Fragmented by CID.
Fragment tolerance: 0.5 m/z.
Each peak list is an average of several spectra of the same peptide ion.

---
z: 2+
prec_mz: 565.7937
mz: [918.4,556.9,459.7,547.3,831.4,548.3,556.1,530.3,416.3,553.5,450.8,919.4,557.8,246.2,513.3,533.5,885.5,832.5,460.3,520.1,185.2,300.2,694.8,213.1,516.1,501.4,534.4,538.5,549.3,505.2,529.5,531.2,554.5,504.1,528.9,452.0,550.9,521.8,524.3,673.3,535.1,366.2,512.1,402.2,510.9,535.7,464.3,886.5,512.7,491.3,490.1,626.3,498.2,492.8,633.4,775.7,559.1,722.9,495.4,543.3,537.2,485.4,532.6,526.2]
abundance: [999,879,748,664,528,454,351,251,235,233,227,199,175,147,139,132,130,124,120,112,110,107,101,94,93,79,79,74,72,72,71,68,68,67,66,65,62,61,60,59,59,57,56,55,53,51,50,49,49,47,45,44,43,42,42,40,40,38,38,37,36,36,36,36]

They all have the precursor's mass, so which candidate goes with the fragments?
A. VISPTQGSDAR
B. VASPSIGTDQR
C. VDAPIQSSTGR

VISPTQGSDAR, listed as A. b and y ion matches: 13 for A, 1 for B and 1 for C.

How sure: 99%
Annotated peaks:
ion	m/z
a2+	185.2
b2+	213.1
y2+	246.2
b3+	300.2
y8++	416.3
y9-H2O++	450.8
y9++	459.7
b5+	498.2
y5+	505.2
precursor-H2O++	556.9
b6+	626.3
y6+	633.4
y8+	831.4
y8+ iso1	832.5
b9+	885.5
b9+ iso1	886.5
y9+	918.4
y9+ iso1	919.4